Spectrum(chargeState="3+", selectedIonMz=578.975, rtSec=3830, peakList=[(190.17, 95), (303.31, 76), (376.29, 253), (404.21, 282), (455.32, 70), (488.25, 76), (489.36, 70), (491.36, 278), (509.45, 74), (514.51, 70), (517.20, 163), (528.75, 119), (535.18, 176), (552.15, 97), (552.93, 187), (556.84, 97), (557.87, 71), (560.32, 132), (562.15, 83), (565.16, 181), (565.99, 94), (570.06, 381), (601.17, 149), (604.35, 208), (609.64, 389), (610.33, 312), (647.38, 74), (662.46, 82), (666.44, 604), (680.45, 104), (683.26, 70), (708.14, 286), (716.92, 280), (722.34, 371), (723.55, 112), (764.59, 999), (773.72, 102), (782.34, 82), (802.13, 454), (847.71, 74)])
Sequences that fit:
1. [+229.1629]-SYELPDGQVITIGN (confidence 0.90)
Elemental formula: C74[13C]4H124N17[15N]O26
Calculated monoisotopic mass: 1733.9039 Da
Matched intensity: 54%
Bonds covered: 7 of 13
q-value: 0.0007
Observed mass: 1733.903 Da
Termini: one end was not made by the enzyme
Residues the ladder does not order: S1-L4, P5-Q8
Fragment ions:
190.17  y2
303.31  y3
404.21  y4
517.20  y5
560.32  b8^2
609.64  b9^2
666.44  b10^2
708.14  b11-18^2
716.92  b11^2
722.34  b4
764.59  b12-18^2
773.72  b12^2
802.13  b13^2

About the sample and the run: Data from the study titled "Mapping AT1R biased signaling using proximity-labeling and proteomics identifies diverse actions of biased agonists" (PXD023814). The material is from Homo sapiens. Sample conditions: material: cells (streptavidin-enriched proximity-labeled proteins); genotype: doxycycline-inducible AT1R-APEX overexpression; extract: biotin-streptavidin enrichment; method: TMT multiplexed labeling, Orbitrap. Protease used: trypsin. Fragment ions were generated by CID. MS2 resolution: low (0.5 m/z tolerance).